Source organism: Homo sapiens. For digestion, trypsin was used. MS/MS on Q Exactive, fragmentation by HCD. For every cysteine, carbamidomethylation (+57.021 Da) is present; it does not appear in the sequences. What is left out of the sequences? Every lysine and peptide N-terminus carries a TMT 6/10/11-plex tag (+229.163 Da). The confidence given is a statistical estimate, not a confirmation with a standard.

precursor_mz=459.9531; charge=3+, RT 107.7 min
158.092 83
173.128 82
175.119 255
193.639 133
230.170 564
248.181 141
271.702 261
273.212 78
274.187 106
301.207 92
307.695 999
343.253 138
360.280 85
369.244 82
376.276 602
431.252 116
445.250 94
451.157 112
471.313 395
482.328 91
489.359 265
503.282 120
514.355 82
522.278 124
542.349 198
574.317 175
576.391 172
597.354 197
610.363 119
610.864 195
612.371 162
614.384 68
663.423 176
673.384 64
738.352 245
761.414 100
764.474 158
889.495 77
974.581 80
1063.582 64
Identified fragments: 307.695 b3^2, 376.276 y1, 230.170 tag ion, 489.359 y2, 597.354 b3-17, 663.423 y4, 576.391 y3, 764.474 y5, 193.639 b1^2, 445.250 b6^2, 482.328 b2-17, 889.495 b6, 614.384 b3
Match: RLDTSSLK
Reliability: almost certain, 99%
Mods: only the fixed ones
Precursor mass error: -1.3 ppm
Explained intensity: 49%
Bonds covered: 6 of 7
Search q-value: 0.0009
Order not shown by the fragments: L2-D3